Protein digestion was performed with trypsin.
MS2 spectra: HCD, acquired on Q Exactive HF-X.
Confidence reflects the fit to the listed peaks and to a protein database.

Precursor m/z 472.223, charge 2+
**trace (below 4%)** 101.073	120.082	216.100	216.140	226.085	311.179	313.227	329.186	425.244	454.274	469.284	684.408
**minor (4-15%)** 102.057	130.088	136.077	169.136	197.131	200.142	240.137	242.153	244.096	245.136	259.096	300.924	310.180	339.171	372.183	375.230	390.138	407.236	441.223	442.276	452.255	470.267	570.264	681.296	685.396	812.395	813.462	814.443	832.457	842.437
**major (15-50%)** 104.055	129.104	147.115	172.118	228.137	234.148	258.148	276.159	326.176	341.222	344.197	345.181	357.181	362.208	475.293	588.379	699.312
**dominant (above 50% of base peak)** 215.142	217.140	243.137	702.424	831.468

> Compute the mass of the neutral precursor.
The calculation (m/z − 1.00728) × 2 returns 942.431 Da.

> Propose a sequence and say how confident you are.
#1 MIEEMYK (99%)

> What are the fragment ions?
E immonium (102.06); M immonium (104.06); y1-H2O (129.10); y1-NH3 (130.09); Y immonium (136.08); y1 (147.12); a2 (217.14); b2 (245.14); y2 (310.18); y3 (441.22); y4 (570.26); y5-H2O (681.30); y5 (699.31); y6 (812.40)

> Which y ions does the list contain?
y1, y2, y3, y4, y5 and y6.

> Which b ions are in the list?
b2.